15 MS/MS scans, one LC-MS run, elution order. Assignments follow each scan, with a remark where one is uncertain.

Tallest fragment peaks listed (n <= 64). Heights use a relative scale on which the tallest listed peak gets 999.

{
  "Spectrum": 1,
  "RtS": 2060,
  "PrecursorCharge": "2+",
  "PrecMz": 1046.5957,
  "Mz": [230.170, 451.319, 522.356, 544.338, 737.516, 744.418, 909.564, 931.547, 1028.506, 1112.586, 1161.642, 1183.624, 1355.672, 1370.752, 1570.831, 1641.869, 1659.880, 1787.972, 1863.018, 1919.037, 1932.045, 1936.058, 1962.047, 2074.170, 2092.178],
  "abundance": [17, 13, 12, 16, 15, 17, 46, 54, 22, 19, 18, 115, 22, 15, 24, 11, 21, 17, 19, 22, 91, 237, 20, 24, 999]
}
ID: [TMTpro]-K[TMTpro]GDAPAAEAEAK[TMTpro] with a sodium ion in place of a proton (+21.982 Da); the site is not settled (90%)
Species: Rattus norvegicus
Observed mass: 2091.177 Da
Fragment ions: 451.319 y1+ | 522.356 y2+ | 737.516 b1+ | 909.564 b3+ | 1112.586 y8+ | 1183.624 y9+ | 1355.672 y11+ | 1370.752 b8+ | 1570.831 b10+ | 1641.869 b11+ | 2092.178 precursor+

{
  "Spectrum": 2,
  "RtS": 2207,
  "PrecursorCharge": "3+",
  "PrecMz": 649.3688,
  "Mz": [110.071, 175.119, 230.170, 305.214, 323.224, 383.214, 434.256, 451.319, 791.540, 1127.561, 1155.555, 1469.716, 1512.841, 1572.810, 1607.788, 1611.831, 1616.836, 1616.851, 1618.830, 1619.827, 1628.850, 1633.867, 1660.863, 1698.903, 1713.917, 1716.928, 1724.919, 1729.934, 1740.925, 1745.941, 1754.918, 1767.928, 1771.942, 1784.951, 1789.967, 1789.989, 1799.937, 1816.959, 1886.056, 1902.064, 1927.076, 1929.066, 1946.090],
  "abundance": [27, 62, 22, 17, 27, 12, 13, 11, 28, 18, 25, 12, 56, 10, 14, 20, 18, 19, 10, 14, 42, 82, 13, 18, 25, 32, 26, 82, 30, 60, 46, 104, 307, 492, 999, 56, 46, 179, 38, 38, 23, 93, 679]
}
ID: unidentified
Observed mass: 1945.085 Da

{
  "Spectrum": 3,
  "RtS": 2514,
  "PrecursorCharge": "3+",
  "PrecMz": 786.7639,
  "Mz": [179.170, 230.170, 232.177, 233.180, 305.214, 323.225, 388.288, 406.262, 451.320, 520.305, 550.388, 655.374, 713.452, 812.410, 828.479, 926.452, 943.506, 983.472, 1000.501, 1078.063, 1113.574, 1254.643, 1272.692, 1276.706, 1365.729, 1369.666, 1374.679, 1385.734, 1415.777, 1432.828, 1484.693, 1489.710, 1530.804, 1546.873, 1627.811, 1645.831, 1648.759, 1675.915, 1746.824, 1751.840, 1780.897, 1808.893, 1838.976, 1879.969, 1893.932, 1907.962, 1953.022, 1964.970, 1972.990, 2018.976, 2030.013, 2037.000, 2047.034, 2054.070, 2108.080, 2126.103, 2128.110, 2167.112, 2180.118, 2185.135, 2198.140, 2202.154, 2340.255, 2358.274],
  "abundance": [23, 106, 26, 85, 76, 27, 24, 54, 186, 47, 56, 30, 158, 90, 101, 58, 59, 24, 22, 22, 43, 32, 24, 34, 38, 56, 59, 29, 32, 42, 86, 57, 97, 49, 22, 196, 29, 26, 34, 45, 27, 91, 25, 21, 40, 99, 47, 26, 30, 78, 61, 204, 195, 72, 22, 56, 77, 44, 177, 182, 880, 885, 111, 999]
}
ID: [TMTpro]-TNYENGK[TMTpro]DDYVK[TMTpro] (99%)
Mods: a TMTpro tag on the N-terminus, a TMTpro tag on K7 and a TMTpro tag on K12
Molecular formula: C86[13C]21H167N19[15N]6O33
Cleavages seen: 11 of 11
Species: Rattus norvegicus
Observed mass: 2357.270 Da
Fragment ions: 305.214 cleaved tag | 406.262 b1+ | 451.320 y1+ | 520.305 b2+ | 550.388 y2+ | 655.374 a3+ | 713.452 y3+ | 812.410 b4+ | 828.479 y4+ | 926.452 b5+ | 943.506 y5+ | 983.472 b6+ | 1415.777 b7+ | 1432.828 y7+ | 1530.804 b8+ | 1546.873 y8+ | 1627.811 b9-H2O+ | 1645.831 b9+ | 1675.915 y9+ | 1780.897 a10+ | 1808.893 b10+ | 1838.976 y10+ | 1879.969 a11+ | 1907.962 b11+ | 1953.022 y11+ | 2358.274 precursor+

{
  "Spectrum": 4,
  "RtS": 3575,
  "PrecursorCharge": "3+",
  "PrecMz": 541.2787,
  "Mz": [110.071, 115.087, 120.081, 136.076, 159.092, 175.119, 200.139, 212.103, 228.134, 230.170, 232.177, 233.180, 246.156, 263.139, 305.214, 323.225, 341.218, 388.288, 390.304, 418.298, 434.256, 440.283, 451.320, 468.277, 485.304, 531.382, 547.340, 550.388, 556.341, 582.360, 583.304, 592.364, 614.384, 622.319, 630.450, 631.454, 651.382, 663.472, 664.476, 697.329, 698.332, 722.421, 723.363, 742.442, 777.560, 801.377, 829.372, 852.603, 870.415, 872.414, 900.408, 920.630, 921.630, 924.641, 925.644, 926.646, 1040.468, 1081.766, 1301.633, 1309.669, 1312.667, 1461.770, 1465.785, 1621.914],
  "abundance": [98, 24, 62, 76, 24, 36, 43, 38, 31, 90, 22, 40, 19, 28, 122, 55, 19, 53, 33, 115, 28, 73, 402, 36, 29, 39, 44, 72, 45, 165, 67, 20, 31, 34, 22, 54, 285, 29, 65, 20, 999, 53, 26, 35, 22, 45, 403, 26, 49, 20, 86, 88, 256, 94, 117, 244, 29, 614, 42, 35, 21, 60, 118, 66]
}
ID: [TMTpro]-YDDMAS[Dehydrated]AMK[TMTpro] (85%)
Mods: a TMTpro tag on the N-terminus, dehydration on S6 and a TMTpro tag on K9
Molecular formula: C58[13C]14H114N12[15N]4O21S2
Cleavages seen: 7 of 8
Species: Rattus norvegicus
Observed mass: 1620.814 Da
Fragment ions: 136.076 imm Y | 212.103 internal AS[Dehydrated]A | 305.214 cleaved tag | 440.283 a1+ | 451.320 y1+ | 468.277 b1+ | 582.360 y2+ | 583.304 b2+ | 698.332 b3+ | 722.421 y4+ | 801.377 a4+ | 829.372 b4+ | 872.414 a5+ | 900.408 b5+ | 1040.468 b7+

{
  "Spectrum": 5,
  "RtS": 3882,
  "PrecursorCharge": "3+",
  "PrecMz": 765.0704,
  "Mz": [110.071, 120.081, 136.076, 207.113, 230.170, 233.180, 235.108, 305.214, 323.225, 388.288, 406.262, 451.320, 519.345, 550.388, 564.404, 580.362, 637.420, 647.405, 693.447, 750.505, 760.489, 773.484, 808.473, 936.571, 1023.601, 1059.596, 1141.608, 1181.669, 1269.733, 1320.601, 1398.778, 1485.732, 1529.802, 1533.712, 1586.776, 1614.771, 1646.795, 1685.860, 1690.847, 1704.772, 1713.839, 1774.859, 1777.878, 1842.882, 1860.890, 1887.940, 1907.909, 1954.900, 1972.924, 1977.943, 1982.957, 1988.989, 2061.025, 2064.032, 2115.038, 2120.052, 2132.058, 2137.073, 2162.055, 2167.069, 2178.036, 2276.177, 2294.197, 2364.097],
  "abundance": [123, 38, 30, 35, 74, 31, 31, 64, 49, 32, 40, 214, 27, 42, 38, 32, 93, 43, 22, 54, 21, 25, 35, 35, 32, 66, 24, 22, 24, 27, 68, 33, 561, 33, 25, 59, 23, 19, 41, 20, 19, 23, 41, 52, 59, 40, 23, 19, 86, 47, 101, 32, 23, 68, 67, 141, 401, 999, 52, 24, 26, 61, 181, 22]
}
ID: [TMTpro]-TIQLNVC[Carbamidomethyl]NSEEVEK[TMTpro] and a sodium ion in place of a proton (+21.982 Da), position not fixed by the fragments (40%)
Observed mass: 2292.189 Da
Fragment ions: 305.214 cleaved tag | 406.262 b1+ | 451.320 y1+ | 519.345 b2+ | 580.362 y2+ | 647.405 b3+ | 760.489 b4+ | 808.473 y4+ | 1320.601 y8+ | 1485.732 b10+ | 1533.712 y10+ | 1586.776 a11+ | 1614.771 b11+ | 1646.795 y11+ | 1713.839 b12+ | 1774.859 y12+ | 1842.882 b13+ | 1887.940 y13+

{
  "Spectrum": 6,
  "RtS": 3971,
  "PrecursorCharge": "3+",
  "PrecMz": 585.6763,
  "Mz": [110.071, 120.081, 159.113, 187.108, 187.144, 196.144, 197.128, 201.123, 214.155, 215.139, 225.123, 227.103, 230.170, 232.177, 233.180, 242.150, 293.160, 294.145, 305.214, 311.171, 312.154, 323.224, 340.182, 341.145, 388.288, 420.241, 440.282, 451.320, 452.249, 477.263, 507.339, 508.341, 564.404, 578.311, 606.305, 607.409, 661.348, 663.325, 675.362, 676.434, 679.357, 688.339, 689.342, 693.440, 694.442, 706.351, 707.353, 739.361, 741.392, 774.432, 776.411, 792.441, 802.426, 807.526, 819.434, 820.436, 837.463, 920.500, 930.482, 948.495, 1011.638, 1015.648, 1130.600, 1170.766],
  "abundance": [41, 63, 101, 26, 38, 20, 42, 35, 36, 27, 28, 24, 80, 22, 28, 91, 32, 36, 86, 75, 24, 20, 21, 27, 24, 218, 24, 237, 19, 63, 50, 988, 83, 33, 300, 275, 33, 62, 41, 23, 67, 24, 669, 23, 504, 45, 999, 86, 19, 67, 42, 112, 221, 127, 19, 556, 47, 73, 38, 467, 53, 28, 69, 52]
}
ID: [TMTpro]-N[Deamidated]GETLQISVGK[TMTpro] (99%)
Mods: a TMTpro tag on the N-terminus, deamidation on N1 and a TMTpro tag on K11
Molecular formula: C64[13C]14H133N15[15N]4O25
Cleavages seen: 10 of 10
Species: Rattus norvegicus
Observed mass: 1754.007 Da
Fragment ions: 159.113 internal SV-CO | 187.108 internal SV | 187.144 internal TL-CO | 197.128 internal TL-H2O | 201.123 internal IS | 214.155 internal LQ-CO | 215.139 internal TL | 242.150 internal LQ | 305.214 cleaved tag | 420.241 b1+ | 451.320 y1+ | 477.263 b2+ | 508.341 y2+ | 578.311 a3+ | 606.305 b3+ | 607.409 y3+ | 676.434 y4-H2O+ | 679.357 a4+ | 689.342 b4-H2O+ | 694.442 y4+ | 707.353 b4+ | 792.441 a5+ | 802.426 b5-H2O+ | 807.526 y5+ | 820.436 b5+ | 920.500 a6+ | 930.482 b6-H2O+ | 948.495 b6+ | 1130.600 b8-H2O+

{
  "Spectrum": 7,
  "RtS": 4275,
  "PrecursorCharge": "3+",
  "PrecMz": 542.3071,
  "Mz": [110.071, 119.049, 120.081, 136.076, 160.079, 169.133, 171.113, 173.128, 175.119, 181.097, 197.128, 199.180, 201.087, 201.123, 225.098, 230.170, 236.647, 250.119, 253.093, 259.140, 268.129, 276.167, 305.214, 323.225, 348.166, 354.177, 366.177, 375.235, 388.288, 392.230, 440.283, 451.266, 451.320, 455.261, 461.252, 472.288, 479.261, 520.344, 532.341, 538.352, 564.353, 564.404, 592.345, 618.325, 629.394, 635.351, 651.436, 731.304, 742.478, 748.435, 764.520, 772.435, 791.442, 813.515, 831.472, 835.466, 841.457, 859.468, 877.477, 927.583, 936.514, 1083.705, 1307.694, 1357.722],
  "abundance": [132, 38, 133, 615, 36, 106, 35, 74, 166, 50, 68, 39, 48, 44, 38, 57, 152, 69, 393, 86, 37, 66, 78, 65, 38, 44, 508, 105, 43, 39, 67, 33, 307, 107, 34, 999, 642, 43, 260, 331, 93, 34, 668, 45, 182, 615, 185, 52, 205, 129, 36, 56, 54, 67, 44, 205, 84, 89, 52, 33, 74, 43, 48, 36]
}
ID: DHILLPTSIYPVTR (99%)
Mods: none
Molecular formula: C75H121N19O21
Cleavages seen: 12 of 13
Species: Rattus norvegicus
Observed mass: 1623.899 Da
Fragment ions: 110.071 imm H | 136.076 imm Y | 169.133 internal PV-CO | 173.128 internal SI-CO | 175.119 y1+ | 197.128 internal PV | 201.123 internal SI | 225.098 a2+ | 236.647 y4++ | 253.093 b2+ | 259.140 y2-NH3+ | 276.167 y2+ | 348.166 b3-H2O+ | 366.177 b3+ | 375.235 y3+ | 451.266 a4+ | 455.261 y4-NH3+ | 461.252 b4-H2O+ | 472.288 y4+ | 479.261 b4+ | 564.353 a5+ | 592.345 b5+ | 618.325 y5-NH3+ | 635.351 y5+ | 748.435 y6+ | 772.435 b7-H2O+ | 835.466 y7+ | 859.468 b8-H2O+ | 877.477 b8+ | 936.514 y8+

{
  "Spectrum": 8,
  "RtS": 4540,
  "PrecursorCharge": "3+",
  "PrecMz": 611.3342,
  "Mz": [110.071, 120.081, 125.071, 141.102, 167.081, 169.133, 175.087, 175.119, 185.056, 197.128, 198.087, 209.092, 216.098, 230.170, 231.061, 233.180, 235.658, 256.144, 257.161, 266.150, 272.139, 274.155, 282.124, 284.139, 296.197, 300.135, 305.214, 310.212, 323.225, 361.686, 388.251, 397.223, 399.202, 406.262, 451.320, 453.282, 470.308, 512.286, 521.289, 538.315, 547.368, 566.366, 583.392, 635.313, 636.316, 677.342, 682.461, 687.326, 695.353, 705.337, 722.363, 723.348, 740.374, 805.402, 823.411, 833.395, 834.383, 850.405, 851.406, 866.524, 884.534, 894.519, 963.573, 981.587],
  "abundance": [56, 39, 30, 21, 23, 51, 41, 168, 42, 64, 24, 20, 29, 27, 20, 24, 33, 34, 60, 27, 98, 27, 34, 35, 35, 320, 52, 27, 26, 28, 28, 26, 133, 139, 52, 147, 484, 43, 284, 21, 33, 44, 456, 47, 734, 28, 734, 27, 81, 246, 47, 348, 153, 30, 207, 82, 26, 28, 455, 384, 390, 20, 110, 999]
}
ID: [TMTpro]-TDDSQPW[Oxidation]VLPVVR (75%)
Observed mass: 1830.981 Da
Fragment ions: 169.133 internal PV-CO | 175.119 y1+ | 197.128 internal PV | 198.087 internal SQ-H2O | 216.098 internal SQ | 231.061 internal DD | 235.658 y4++ | 257.161 y2-NH3+ | 272.139 internal PW[Oxidation]-CO | 296.197 internal PVV | 300.135 internal PW[Oxidation] | 305.214 cleaved tag | 310.212 internal VLP | 399.202 internal PW[Oxidation]V | 406.262 b1+ | 453.282 y4-NH3+ | 470.308 y4+ | 512.286 internal PW[Oxidation]VL | 521.289 b2+ | 566.366 y5-NH3+ | 583.392 y5+ | 636.316 b3+ | 682.461 y6+ | 695.353 a4+ | 705.337 b4-H2O+ | 723.348 b4+ | 823.411 a5+ | 833.395 b5-H2O+ | 834.383 b5-NH3+ | 851.406 b5+ | 884.534 y7+ | 981.587 y8+

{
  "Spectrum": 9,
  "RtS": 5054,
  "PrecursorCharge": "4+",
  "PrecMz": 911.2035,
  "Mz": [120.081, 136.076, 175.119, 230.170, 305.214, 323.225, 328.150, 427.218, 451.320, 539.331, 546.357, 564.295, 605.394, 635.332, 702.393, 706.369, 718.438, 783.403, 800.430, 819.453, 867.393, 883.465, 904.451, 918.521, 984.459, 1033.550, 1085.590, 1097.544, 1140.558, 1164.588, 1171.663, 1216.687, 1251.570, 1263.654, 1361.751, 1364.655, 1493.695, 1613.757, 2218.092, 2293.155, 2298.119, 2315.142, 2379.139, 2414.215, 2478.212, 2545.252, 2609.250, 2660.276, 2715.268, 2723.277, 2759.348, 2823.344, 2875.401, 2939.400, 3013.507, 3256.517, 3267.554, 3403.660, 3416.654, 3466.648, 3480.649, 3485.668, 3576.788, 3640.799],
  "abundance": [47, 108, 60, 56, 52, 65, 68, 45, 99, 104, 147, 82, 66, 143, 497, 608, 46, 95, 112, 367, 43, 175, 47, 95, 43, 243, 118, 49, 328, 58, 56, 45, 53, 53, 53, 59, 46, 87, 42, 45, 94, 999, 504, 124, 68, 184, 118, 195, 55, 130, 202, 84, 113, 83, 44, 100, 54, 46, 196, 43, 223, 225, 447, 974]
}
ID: [TMTpro]-SGDAAIVDMVP[Oxidation]GK[TMTpro]PMC[Carbamidomethyl]VESFSDYPPLGR, carrying a sodium ion in place of a proton (+21.982 Da) at an undetermined site (20%); [TMTpro]-SGDAAIVDMVPGK[TMTpro]PM[Oxidation]C[Carbamidomethyl]VESFSDYPPLGR + a sodium ion in place of a proton (+21.982 Da) (site open) (20%)
Same sequence; the site is what is uncertain.
Observed mass: 3640.785 Da
Fragment ions for the first candidate: 120.081 imm F | 136.076 imm Y | 175.119 y1+ | 305.214 cleaved tag | 539.331 y5+ | 564.295 b3+ | 635.332 b4+ | 702.393 y6+ | 706.369 b5+ | 819.453 b6+ | 904.451 y8+ | 918.521 b7+ | 1033.550 b8+ | 1164.588 b9+ | 1263.654 b10+ | 2379.139 y18+ | 2478.212 y19+ | 2609.250 y20+ | 2823.344 y22+

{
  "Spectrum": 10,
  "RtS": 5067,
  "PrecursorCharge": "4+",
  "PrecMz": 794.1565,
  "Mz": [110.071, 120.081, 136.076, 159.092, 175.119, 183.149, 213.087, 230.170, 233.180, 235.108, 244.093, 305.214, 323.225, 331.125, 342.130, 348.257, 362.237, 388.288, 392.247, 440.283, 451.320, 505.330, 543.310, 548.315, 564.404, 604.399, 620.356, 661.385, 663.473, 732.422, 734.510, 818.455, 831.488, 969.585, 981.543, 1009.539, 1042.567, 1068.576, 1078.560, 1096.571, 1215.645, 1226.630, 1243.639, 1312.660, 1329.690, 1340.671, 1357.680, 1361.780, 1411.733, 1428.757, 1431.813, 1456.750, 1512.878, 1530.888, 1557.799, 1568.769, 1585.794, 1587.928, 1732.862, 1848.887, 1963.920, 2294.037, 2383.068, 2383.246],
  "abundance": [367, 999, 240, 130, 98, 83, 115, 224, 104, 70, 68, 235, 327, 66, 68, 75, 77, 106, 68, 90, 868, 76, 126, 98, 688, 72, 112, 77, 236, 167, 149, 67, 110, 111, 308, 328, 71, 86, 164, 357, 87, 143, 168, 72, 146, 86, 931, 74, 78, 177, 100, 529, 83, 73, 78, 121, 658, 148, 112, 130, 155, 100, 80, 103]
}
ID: [TMTpro]-SIVN[Ammonia-loss]NGHSFNVEFDDSQDFAVLK[TMTpro] (35%); [TMTpro]-SIVNN[Ammonia-loss]GHSFNVEFDDSQDFAVLK[TMTpro] (35%)
Same sequence; the site is what is uncertain.
Observed mass: 3172.597 Da
Fragment ions for the first candidate: 110.071 imm H | 120.081 imm F | 235.108 internal SF | 244.093 internal QD | 305.214 cleaved tag | 331.125 internal DSQ | 392.247 b1+ | 451.320 y1+ | 505.330 b2+ | 564.404 y2+ | 604.399 b3+ | 663.473 y3+ | 734.510 y4+ | 981.543 a7+ | 1009.539 b7+ | 1068.576 a8+ | 1078.560 b8-H2O+ | 1096.571 b8+ | 1215.645 a9+ | 1243.639 b9+ | 1329.690 a10+ | 1357.680 b10+ | 1428.757 a11+ | 1456.750 b11+ | 1557.799 a12+ | 1568.769 b12-NH3+ | 1585.794 b12+ | 1732.862 b13+

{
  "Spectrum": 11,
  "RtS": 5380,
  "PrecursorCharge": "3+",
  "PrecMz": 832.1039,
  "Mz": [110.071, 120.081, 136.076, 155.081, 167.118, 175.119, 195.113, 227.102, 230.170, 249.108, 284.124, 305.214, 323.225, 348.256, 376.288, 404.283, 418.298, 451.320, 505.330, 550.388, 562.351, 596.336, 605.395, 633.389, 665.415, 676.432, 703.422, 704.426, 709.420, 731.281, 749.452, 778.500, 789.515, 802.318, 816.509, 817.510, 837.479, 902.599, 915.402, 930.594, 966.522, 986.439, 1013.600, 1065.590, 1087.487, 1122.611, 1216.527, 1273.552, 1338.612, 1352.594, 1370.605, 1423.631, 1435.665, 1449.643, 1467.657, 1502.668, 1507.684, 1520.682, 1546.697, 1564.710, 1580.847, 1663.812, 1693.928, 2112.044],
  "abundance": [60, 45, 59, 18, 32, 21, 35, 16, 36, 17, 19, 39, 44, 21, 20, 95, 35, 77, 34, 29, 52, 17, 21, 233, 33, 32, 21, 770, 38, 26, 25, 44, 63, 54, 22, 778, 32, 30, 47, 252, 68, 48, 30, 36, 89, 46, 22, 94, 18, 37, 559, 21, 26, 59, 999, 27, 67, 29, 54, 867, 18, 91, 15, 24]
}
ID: [TMTpro]-VTGAALIPPPGETALASSGQTTE, carrying a sodium ion in place of a proton (+21.982 Da) at an undetermined site (90%)
Observed mass: 2493.290 Da
Fragment ions: 155.081 internal PG | 167.118 internal PP-CO | 195.113 internal PP | 284.124 internal PGE | 305.214 cleaved tag | 376.288 a1+ | 404.283 b1+ | 505.330 b2+ | 562.351 b3+ | 605.395 a4+ | 633.389 b4+ | 676.432 a5+ | 704.426 b5+ | 731.281 y7+ | 789.515 a6+ | 802.318 y8+ | 817.510 b6+ | 902.599 a7+ | 915.402 y9+ | 930.594 b7+ | 986.439 y10+ | 1087.487 y11+ | 1216.527 y12+ | 1273.552 y13+ | 1352.594 y14-H2O+ | 1370.605 y14+ | 1449.643 y15-H2O+ | 1467.657 y15+ | 1546.697 y16-H2O+ | 1564.710 y16+

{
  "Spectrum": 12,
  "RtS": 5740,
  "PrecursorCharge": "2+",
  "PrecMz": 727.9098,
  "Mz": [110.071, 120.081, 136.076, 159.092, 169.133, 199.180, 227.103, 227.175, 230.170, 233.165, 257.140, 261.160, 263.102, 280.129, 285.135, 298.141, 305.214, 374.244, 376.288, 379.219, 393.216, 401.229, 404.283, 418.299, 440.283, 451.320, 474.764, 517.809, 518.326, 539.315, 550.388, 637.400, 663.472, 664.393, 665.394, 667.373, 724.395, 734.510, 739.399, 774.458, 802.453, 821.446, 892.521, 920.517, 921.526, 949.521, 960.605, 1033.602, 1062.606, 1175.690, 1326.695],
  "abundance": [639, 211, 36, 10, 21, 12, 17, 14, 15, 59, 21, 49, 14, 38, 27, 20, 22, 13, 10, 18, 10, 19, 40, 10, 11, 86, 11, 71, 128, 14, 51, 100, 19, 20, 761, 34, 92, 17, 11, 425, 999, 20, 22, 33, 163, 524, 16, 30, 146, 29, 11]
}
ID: [TMTpro]-VNFHFILFN (99%)
Mods: a TMTpro tag on the N-terminus
Molecular formula: C66[13C]7H104N14[15N]2O15
Cleavages seen: 7 of 8
Species: Rattus norvegicus
Observed mass: 1453.805 Da
Fragment ions: 110.071 imm H | 120.081 imm F | 199.180 internal IL-CO | 227.175 internal IL | 233.165 internal FI-CO | 257.140 internal FH-CO | 261.160 internal FI | 263.102 y2-NH3+ | 280.129 y2+ | 285.135 internal FH | 305.214 cleaved tag | 374.244 internal FIL | 376.288 a1+ | 393.216 y3+ | 404.283 b1+ | 518.326 b2+ | 637.400 a3+ | 665.394 b3+ | 774.458 a4+ | 802.453 b4+ | 921.526 a5+ | 949.521 b5+ | 1062.606 b6+ | 1175.690 b7+

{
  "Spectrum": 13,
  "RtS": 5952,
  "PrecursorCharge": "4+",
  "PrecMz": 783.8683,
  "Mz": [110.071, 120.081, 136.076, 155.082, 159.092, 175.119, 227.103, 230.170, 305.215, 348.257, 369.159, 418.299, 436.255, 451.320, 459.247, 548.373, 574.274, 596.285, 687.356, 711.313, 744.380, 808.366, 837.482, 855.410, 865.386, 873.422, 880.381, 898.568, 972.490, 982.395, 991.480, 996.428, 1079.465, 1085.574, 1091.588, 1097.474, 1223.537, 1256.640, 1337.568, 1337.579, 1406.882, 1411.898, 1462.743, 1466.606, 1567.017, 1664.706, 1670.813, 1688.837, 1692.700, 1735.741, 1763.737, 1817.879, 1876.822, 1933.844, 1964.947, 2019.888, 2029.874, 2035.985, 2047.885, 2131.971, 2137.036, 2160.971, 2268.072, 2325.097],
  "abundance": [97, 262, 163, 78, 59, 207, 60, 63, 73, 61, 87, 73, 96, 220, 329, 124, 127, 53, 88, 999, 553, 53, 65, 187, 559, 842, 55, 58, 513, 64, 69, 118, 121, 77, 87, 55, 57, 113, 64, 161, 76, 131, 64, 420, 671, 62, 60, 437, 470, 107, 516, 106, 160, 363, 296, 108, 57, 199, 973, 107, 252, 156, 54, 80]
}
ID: [TMTpro]-MC[Carbamidomethyl]DPGMTAFEPEALGNLVEGLDFHR, carrying a sodium ion in place of a proton (+21.982 Da) at an undetermined site (90%)
Species: Rattus norvegicus
Observed mass: 3131.444 Da
Fragment ions: 110.071 imm H | 120.081 imm F | 155.082 internal PG | 175.119 y1+ | 227.103 internal EP | 305.215 cleaved tag | 436.255 b1+ | 459.247 y3+ | 574.274 y4+ | 596.285 b2+ | 687.356 y5+ | 711.313 b3+ | 744.380 y6+ | 808.366 b4+ | 855.410 y7-H2O+ | 865.386 b5+ | 873.422 y7+ | 972.490 y8+ | 996.428 b6+ | 1079.465 b7-H2O+ | 1085.574 y9+ | 1097.474 b7+ | 1256.640 y11+ | 1664.706 a12+ | 1670.813 y15-H2O+ | 1688.837 y15+ | 1692.700 b12+ | 1735.741 a13+ | 1763.737 b13+ | 1817.879 y16+ | 1876.822 b14+ | 1933.844 b15+ | 1964.947 y17+ | 2019.888 a16+ | 2029.874 b16-H2O+ | 2035.985 y18+ | 2047.885 b16+ | 2137.036 y19+ | 2160.971 b17+ | 2268.072 y20+ | 2325.097 y21+

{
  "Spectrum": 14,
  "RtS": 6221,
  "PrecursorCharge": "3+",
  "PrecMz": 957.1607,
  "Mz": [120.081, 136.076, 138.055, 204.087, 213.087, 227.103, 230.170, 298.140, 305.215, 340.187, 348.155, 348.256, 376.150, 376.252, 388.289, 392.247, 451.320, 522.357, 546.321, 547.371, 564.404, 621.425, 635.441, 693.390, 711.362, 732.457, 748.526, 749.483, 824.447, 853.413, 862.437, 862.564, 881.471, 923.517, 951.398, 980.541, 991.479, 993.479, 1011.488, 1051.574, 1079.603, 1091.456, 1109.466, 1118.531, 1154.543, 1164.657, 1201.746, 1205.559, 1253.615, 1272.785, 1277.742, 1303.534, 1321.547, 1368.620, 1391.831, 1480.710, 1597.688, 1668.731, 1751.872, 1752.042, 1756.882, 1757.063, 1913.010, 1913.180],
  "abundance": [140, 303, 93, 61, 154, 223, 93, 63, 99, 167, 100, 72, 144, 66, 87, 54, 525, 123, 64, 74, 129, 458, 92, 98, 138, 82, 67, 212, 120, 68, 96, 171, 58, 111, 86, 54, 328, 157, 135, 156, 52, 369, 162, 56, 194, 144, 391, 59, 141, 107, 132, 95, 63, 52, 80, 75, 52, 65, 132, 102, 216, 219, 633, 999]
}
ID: [TMTpro]-AS[Phospho]TFC[Carbamidomethyl]GTPDYIAPEILQGLK[TMTpro] (55%); [TMTpro]-AST[Phospho]FC[Carbamidomethyl]GTPDYIAPEILQGLK[TMTpro] (45%)
Same sequence; the site is what is uncertain.
Species: Rattus norvegicus
Observed mass: 2868.460 Da
Fragment ions for the first candidate: 120.081 imm F | 136.076 imm Y | 298.140 internal APE | 305.215 cleaved tag | 340.187 internal PEI | 348.256 a1+ | 376.150 internal PDY | 376.252 b1+ | 451.320 y1+ | 546.321 b3-H3PO4+ | 564.404 y2+ | 621.425 y3+ | 693.390 b4-H3PO4+ | 732.457 y4-NH3+ | 749.483 y4+ | 853.413 b5-H3PO4+ | 862.564 y5+ | 951.398 b5+ | 1011.488 b7-H3PO4+ | 1091.456 b7-H2O+ | 1109.466 b7+ | 1201.746 y8+ | 1272.785 y9+ | 1303.534 b9-H2O+ | 1321.547 b9+ | 1597.688 b11+ | 1668.731 b12+

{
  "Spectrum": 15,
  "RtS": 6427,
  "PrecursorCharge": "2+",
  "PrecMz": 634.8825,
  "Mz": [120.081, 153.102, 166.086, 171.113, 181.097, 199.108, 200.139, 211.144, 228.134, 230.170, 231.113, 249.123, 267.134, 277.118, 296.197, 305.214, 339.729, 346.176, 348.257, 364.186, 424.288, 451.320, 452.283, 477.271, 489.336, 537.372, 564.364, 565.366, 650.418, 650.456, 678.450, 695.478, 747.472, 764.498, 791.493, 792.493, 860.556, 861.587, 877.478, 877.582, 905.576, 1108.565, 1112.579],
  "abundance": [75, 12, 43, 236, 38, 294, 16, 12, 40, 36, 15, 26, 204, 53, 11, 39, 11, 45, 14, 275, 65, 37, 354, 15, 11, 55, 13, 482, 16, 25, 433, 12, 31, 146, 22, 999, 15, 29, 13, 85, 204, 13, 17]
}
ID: [TMTpro]-FILNLPTF (99%)
Mods: a TMTpro tag on the N-terminus
Molecular formula: C57[13C]7H98N10[15N]2O14
Cleavages seen: 7 of 7
Species: Rattus norvegicus
Observed mass: 1267.750 Da
Fragment ions: 120.081 imm F | 166.086 y1+ | 171.113 internal PT-CO | 181.097 internal PT-H2O | 199.108 internal PT | 200.139 internal LN-CO | 211.144 internal LP | 228.134 internal LN | 249.123 y2-H2O+ | 267.134 y2+ | 305.214 cleaved tag | 346.176 y3-H2O+ | 364.186 y3+ | 424.288 a1+ | 452.283 b1+ | 477.271 y4+ | 537.372 a2+ | 565.366 b2+ | 650.456 a3+ | 678.450 b3+ | 764.498 a4+ | 792.493 b4+ | 877.582 a5+ | 905.576 b5+

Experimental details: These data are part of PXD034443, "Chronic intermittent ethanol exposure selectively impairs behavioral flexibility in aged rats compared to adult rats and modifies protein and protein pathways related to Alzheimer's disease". Sample: Rattus norvegicus. Recorded for this sample: material: hippocampus; time: young adult (8 weeks old at start); tmt mix: ethanol gavage and water gavage rats; fraction: 24. Digested with trypsin. Instrument: Q Exactive HF.